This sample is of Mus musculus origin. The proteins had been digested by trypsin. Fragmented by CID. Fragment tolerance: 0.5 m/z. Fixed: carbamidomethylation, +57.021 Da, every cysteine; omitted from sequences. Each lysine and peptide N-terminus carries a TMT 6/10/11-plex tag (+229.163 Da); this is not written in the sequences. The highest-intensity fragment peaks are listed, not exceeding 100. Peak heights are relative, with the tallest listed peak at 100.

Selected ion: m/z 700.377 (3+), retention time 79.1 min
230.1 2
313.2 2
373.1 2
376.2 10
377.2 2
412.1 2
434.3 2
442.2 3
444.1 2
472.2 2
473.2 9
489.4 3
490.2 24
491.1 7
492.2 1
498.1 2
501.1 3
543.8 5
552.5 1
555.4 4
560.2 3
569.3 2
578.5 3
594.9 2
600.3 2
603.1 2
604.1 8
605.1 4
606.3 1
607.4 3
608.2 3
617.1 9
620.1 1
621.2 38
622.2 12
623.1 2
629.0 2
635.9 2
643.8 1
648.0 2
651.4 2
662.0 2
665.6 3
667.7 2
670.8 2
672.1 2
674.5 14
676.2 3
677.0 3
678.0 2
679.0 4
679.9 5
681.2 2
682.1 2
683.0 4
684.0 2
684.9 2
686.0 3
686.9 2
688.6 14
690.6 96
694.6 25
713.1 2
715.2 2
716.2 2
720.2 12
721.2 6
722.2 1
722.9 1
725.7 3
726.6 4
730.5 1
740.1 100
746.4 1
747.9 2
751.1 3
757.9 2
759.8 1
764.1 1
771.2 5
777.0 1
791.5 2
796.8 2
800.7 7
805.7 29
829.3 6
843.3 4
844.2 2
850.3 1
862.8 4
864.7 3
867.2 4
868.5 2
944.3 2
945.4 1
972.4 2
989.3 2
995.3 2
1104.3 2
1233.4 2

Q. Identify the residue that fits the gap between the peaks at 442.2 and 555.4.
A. The peaks are 113.2 apart, matching leucine or isoleucine (L/I) with residue mass 113.1.

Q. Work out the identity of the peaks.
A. y(1) +K = 376.2, y(2) +N = 490.2, y(3) +M = 621.2, y(4) +V = 720.2, y(6)^2 +QF = 498.1, b(2) +VI = 442.2, b(3) +L = 555.4, b(5) +CQ = 843.3, b(6) +T = 944.3, b(8)^2 +CQ = 617.1, b(9)^2 +F = 690.6, b(10)^2 +V = 740.1, b(11)^2 +M = 805.7, y(2)-18 = 472.2, y(3)-17 = 604.1, y(2)-17 or b(6)^2 = 473.2, p-18^3 = 694.6, y(1) isotope = 377.2, y(2) isotope = 491.1, y(3)-17 isotope = 605.1, y(3) isotope = 622.2, y(4) isotope = 721.2, b(5) isotope = 844.2, b(6) isotope = 945.4

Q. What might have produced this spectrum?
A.
1. VILCQTCQFVMNK | high, 99%

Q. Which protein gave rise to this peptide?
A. Prosaposin (Psap, Q61207), residues 314 to 326.